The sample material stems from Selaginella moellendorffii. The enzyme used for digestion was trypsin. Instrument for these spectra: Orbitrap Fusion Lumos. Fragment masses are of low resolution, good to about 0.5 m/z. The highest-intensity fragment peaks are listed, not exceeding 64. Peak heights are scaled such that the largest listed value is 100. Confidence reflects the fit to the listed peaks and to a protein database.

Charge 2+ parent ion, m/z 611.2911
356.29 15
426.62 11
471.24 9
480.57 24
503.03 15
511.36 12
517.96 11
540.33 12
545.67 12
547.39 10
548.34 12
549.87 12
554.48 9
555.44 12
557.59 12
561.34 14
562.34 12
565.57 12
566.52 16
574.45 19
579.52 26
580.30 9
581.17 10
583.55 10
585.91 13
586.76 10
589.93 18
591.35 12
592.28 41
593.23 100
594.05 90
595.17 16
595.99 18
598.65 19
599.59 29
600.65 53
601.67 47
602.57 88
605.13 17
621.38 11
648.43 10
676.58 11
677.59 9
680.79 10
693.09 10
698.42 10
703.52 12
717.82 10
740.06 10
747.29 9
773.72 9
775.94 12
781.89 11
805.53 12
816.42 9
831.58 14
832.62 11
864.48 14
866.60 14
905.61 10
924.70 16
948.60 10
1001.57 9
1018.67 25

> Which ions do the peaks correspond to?
574.45 y5, 703.52 y6 +E, 831.58 y7 +Q, 480.57 y8^2 +Q, 648.43 b5, 905.61 b7 +QE, 1018.67 b8 +I, 1001.57 b8-NH3, 602.57 parent-H2O^2

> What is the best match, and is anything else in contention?
1. DFQQEQEIGK [99%]

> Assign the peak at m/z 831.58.
That's y7 at m/z 831.58, in other words the last 7 residues (QEQEIGK), charge 1+.